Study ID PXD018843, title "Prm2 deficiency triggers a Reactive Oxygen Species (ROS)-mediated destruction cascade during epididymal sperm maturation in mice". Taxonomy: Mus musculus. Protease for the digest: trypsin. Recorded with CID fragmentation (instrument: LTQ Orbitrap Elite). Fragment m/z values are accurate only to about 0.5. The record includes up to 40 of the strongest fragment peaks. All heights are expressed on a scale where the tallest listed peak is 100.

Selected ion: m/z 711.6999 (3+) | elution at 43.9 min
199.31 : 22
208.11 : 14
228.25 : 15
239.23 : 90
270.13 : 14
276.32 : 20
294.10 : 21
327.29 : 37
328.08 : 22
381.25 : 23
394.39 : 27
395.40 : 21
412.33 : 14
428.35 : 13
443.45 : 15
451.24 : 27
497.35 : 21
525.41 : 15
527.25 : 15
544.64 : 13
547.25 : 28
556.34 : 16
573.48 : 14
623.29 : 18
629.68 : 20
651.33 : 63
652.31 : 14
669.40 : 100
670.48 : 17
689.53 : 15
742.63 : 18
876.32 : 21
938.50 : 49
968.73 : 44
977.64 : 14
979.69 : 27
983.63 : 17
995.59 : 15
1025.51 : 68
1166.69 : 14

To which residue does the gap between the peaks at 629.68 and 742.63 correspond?
It works out to 112.95, which fits leucine or isoleucine (L/I) (residue mass 113.08).

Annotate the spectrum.
y5 at 629.68 | y6 +L at 742.63 | y8 +PE at 968.73 | y9 +G at 1025.51 | b2 +HT at 239.23 | b5 +VAM[Oxidation] at 556.34 | b6 +I at 669.40 | b8 2+ +PG at 412.33 | b9 +D at 938.50 | b10 +G at 995.59 | b17 2+ at 876.32 | y2-H2O at 228.25 | b6-H2O at 651.33 | a4 at 381.25 | b6-H2O iso1 at 652.31 | b6 iso1 at 670.48

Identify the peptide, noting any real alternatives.
#1 HTVAM[Oxidation]IPGDGIGPELM[Oxidation]VHVK [very high]

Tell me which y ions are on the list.
y5, y6, y8 and y9.

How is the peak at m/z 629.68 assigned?
Peak at m/z 629.68, assigned y5: the last 5 residues (MVHVK), charge 1+.

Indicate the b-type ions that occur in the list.
b2, b5, b6, b8, b9, b10 and b17.